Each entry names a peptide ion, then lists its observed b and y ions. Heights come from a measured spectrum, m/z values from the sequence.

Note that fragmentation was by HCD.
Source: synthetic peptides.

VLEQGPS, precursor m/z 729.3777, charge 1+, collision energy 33
203.103(1.00) y2;
213.160(0.74) b2;
260.124(0.63) y3;
342.202(0.44) b3;
388.183(0.30) y4;
470.261(0.15) b4;
517.225(0.06) y5;
527.282(0.30) b5

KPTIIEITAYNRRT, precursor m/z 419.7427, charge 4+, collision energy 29
120.066(0.03) y1;
226.155(0.15) b2;
294.491(0.03) y7+++;
327.203(0.04) b3;
355.191(0.07) y5++;
390.709(0.41) y6++;
440.287(0.58) b4;
441.233(1.00) y7++;
497.775(0.81) y8++;
553.371(0.19) b5;
562.296(0.88) y9++;
618.838(0.08) y10++;
682.413(0.21) b6;
795.497(0.02) b7

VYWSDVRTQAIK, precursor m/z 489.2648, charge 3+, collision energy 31
147.113(0.23) y1;
260.197(0.08) y2;
263.139(0.10) b2;
331.234(0.03) y3;
408.259(0.33) y7++;
465.772(0.03) y8++;
509.288(0.23) y9++;
560.340(0.01) y5;
602.328(1.00) y10++;
683.859(0.36) y11++;
716.441(0.03) y6;
815.510(0.13) y7;
930.537(0.07) y8;
1017.569(0.19) y9;
1203.648(0.01) y10

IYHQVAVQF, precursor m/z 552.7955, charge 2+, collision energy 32
166.086(0.44) y1;
294.145(0.14) y2;
321.174(0.04) b5++;
356.692(0.09) b6++;
406.227(0.02) b7++;
414.214(0.19) b3;
542.272(0.32) b4;
641.341(0.41) b5;
712.378(1.00) b6;
811.446(0.40) b7;
939.505(0.07) b8

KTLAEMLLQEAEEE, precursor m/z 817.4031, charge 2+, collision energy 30
148.060(0.73) y1;
277.103(0.61) y2;
343.234(0.07) b3;
406.146(0.18) y3;
414.271(0.20) b4;
450.765(0.11) b8++;
477.183(0.18) y4;
514.794(0.20) b9++;
543.314(0.34) b5;
579.315(0.55) b10++;
606.225(0.16) y5;
614.834(0.25) b11++;
674.354(0.36) b6;
679.355(0.16) b12++;
734.284(0.18) y6;
743.877(0.16) b13++;
787.438(0.89) b7;
847.368(0.09) y7;
900.522(1.00) b8;
1028.581(0.61) b9;
1157.623(0.50) b10;
1228.661(0.50) b11;
1357.703(0.41) b12;
1486.746(0.05) b13

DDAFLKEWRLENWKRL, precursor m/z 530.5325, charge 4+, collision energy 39
132.102(0.14) y1;
231.061(0.79) b2;
288.203(0.13) y2;
301.692(0.05) y4++;
302.098(0.27) b3;
358.714(0.03) y5++;
416.298(0.21) y3;
423.235(0.01) y6++;
434.247(0.13) y9+++;
449.167(0.04) b4;
477.261(0.04) y10+++;
519.960(0.32) y11+++;
557.654(0.18) y12+++;
557.828(0.07) y8++;
602.377(0.09) y4;
606.677(0.17) y13+++;
630.356(0.10) y14+++;
650.867(0.72) y9++;
668.699(0.03) y15+++;
715.389(0.93) y10++;
779.436(1.00) y11++;
835.978(0.45) y12++;
845.463(0.05) y6;
909.512(0.05) y13++;
958.547(0.04) y7